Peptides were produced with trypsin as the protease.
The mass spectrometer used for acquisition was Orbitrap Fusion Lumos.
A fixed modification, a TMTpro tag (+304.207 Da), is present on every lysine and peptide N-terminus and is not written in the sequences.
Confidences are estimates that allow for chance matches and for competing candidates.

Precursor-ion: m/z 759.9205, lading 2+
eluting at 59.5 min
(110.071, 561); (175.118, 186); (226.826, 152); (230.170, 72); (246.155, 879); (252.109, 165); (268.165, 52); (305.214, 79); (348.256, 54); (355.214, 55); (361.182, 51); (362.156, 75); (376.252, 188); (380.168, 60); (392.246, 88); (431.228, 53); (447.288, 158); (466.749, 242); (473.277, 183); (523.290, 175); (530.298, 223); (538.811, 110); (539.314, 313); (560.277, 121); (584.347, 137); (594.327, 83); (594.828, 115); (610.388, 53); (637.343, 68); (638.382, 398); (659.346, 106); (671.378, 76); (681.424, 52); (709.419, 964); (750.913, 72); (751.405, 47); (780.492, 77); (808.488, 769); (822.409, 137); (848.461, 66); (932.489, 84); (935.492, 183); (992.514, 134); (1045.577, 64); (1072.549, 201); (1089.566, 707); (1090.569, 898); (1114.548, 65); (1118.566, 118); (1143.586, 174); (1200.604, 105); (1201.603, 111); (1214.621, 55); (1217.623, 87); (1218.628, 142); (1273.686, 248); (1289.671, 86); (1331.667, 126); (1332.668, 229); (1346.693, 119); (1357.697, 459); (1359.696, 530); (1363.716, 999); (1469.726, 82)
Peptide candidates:
1. AAHSFNLLDAR	near certain, 99%
Calculated monoisotopic mass: 1517.8275 Da | Error: -0.7 ppm | Explained intensity: 30% | Order not fixed by the main ion series: F5-N6
Labelled peaks: immonium H = 110.071 | y1 = 175.118 | y2 = 246.155 | cleaved tag = 305.214 | a1 = 348.256 | y3 = 361.182 | b1 = 376.252 | b2 = 447.288 | b6²⁺ = 466.749 | b7²⁺ = 523.290 | b3 = 584.347 | b9²⁺ = 637.343 | b4 = 671.378 | parent-H2O²⁺ = 750.913 | parent-NH3²⁺ = 751.405 | y7 = 848.461 | b6 = 932.489 | y8 = 935.492 | b7 = 1045.577 | y9 = 1072.549 | y10 = 1143.586 | b9 = 1273.686